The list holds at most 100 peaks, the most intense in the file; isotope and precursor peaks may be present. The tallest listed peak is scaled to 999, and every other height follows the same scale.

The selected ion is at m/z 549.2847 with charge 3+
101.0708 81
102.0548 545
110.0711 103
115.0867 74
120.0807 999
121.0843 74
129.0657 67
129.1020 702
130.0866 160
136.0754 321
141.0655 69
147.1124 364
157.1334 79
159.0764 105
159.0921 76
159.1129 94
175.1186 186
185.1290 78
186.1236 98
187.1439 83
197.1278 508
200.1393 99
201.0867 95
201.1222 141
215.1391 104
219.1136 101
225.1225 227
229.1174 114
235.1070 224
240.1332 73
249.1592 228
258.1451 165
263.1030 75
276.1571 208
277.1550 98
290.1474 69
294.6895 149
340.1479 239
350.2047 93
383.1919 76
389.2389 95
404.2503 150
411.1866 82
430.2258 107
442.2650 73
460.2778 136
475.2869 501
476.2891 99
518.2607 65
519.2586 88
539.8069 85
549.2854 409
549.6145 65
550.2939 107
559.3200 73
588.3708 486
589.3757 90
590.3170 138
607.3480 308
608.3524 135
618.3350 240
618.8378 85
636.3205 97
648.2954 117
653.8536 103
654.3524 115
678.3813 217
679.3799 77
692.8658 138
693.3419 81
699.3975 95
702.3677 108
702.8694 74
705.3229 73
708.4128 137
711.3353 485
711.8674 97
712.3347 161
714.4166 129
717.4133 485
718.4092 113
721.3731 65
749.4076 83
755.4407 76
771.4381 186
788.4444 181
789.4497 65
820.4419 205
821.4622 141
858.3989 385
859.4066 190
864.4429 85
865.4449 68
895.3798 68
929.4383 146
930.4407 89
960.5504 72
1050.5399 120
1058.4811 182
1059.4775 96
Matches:
- [Gln->pyro-Glu]-QLDAGKDFAELAKEK	99%
Formula: C73H116N18O25
Monoisotopic mass: 1644.8359 Da
Explained intensity: 68%
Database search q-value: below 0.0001
Precursor neutral mass: 1644.832 Da
Order not shown by the fragments: Q1-L2, G5-K6
Explained peaks: 101.0708 Imm-Q; 102.0548 Imm-E; 120.0807 Imm-F; 121.0843 Imm-F 13C; 129.0657 internal AG; 129.1020 y1-H2O; 130.0866 y1-NH3; 147.1124 y1; 157.1334 internal LA-CO; 185.1290 internal LA; 186.1236 internal GK; 197.1278 a2; 200.1393 internal AK; 201.0867 internal AE; 201.1222 internal LD-CO; 219.1136 internal FA; 225.1225 b2; 229.1174 internal LD; 235.1070 internal DF-CO; 258.1451 y2-H2O; 263.1030 internal DF; 276.1571 y2; 294.6895 y5^2; 340.1479 b3; 350.2047 y6-H2O^2; 383.1919 a4; 404.2503 y3; 411.1866 b4; 442.2650 internal ELAK; 475.2869 y4; 476.2891 y4 13C; 549.2854 precursor^3; 549.6145 precursor^3 13C; 588.3708 y5; 589.3757 y5 13C; 618.3350 y11^2; 618.8378 y11^2 13C; 653.8536 y12^2; 654.3524 y12^2 13C; 699.3975 y6-H2O; 702.3677 y13-H2O^2; 702.8694 y13-H2O^2 13C; 711.3353 b7; 712.3347 b7 13C; 717.4133 y6; 788.4444 y7; 789.4497 y7 13C; 858.3989 b8; 859.4066 b8 13C; 929.4383 b9; 930.4407 b9 13C; 1050.5399 y9; 1058.4811 b10; 1059.4775 b10 13C
Likely interfering peptide: M[Oxidation]VKEFEDAAFALEK/3 at m/z 548.61, with 389.2389 y3; 460.2778 y4; 607.3480 y5; 678.3813 y6; 864.4429 y8; 895.3798 b7

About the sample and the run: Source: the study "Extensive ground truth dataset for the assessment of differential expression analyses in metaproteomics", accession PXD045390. Digestion: trypsin. These are HCD spectra acquired on Orbitrap Exploris 480.